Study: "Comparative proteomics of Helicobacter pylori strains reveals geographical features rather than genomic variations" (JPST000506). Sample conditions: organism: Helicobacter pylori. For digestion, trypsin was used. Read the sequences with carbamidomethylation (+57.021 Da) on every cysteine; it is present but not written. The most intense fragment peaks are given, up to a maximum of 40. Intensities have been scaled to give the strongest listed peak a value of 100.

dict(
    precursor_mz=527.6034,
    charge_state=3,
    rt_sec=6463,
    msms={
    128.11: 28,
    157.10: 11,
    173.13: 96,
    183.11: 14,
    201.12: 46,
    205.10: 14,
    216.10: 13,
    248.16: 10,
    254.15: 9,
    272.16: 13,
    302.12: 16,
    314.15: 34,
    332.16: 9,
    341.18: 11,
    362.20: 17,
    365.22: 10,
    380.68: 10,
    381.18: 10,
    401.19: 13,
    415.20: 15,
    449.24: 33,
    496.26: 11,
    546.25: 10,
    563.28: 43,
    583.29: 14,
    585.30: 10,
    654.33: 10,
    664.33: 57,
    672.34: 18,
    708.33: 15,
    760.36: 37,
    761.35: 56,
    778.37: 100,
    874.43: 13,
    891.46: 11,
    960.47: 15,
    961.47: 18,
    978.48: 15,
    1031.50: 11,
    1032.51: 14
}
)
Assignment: VTMSLASINTNSNTK
Confidence: secure
Elemental formula: C64H113N19O25S
Calculated mass: 1579.7876 Da
Cleavages seen: 10 of 14
Protein match: Protein TonB (tonB, O25899)
Measured neutral mass: 1579.788 Da
Fragment annotation: 173.13 is a2, 183.11 is b2-18, 201.12 is b2, 216.10 is internal NT, 248.16 is y2, 254.15 is internal SLA-18, 272.16 is internal SLA, 314.15 is b3-18, 332.16 is b3, 362.20 is y3, 380.68 is y7-18^2+, 381.18 is y7-17^2+, 401.19 is b4-18, 449.24 is y4, 546.25 is y5-17, 563.28 is y5, 585.30 is b6-18, 664.33 is y6, 672.34 is b7-18, 760.36 is y7-18, 761.35 is y7-17, 778.37 is y7, 874.43 is y8-17, 891.46 is y8, 960.47 is y9-18, 961.47 is y9-17, 978.48 is y9, 1031.50 is y10-18, 1032.51 is y10-17